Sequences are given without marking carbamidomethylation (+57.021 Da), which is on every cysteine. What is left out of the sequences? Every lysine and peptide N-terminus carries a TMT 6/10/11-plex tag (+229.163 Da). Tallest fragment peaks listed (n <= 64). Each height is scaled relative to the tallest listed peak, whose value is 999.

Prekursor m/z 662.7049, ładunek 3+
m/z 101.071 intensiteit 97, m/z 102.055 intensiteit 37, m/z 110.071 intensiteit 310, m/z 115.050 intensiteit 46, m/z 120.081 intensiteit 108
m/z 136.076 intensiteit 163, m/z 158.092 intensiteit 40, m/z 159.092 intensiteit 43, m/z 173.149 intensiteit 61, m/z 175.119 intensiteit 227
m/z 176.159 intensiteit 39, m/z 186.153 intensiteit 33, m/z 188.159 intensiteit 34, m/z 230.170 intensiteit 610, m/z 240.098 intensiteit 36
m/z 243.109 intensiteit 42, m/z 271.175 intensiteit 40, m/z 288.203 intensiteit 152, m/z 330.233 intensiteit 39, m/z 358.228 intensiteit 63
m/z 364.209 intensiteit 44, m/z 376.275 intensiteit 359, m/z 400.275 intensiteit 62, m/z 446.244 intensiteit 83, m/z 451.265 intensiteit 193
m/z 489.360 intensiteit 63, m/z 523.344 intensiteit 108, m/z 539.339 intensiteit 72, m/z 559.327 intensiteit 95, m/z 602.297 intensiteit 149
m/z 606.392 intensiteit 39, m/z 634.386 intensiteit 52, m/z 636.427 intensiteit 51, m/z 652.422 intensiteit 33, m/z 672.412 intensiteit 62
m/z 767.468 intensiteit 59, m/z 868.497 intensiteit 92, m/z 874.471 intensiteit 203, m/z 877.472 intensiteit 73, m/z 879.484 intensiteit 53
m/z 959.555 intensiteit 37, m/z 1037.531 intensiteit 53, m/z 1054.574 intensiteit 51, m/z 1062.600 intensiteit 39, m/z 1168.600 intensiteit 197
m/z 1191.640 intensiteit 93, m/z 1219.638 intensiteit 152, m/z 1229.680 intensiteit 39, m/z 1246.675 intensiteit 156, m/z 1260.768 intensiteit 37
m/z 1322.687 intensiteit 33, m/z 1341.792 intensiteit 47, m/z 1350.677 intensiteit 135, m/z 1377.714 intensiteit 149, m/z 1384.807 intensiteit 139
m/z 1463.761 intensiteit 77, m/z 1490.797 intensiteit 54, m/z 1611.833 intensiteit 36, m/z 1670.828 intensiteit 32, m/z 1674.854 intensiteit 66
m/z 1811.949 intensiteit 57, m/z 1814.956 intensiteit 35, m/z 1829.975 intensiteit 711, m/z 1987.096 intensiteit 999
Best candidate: QEDKMEMLFK (confidence 99%)
Bonds covered: 7 of 9; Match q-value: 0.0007; Species: Homo sapiens; Observed mass: 1985.093 Da; Order not fixed by the main ion series: E2-D3, M5-E6
Peaks accounted for: 101.071 -> imm(Q), 102.055 -> imm(E), 120.081 -> imm(F), 230.170 -> intact tag, 330.233 -> a1, 358.228 -> b1, 376.275 -> y1, 523.344 -> y2, 602.297 -> b3, 636.427 -> y3, 767.468 -> y4, 879.484 -> y5-NH3, 959.555 -> b4, 1191.640 -> a6, 1219.638 -> b6, 1322.687 -> a7, 1350.677 -> b7, 1384.807 -> y7, 1463.761 -> b8

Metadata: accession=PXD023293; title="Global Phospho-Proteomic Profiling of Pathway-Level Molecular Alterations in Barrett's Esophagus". Sample source (organism): Homo sapiens. Biopsies lysed in 8 M urea, homogenized, reduced/alkylated, trypsin digested, TMT-11plex labelled and pooled; offline reverse-phase fractionation (discovery cohort); TiO2 phosphopeptide enrichment; Easy nLC 1200 nanoflow LC on Q Exactive HF-X, HCD; MaxQuant search. Recorded for this sample: material: esophageal biopsy; multiplexed: Barrett's esophagus, paired adjacent normal and non-Barrett's control biopsies. The proteins had been digested by trypsin. Measured on Q Exactive HF-X. Peaks come from MaxQuant's processed lists, in which most multiply charged fragments are given as 1+.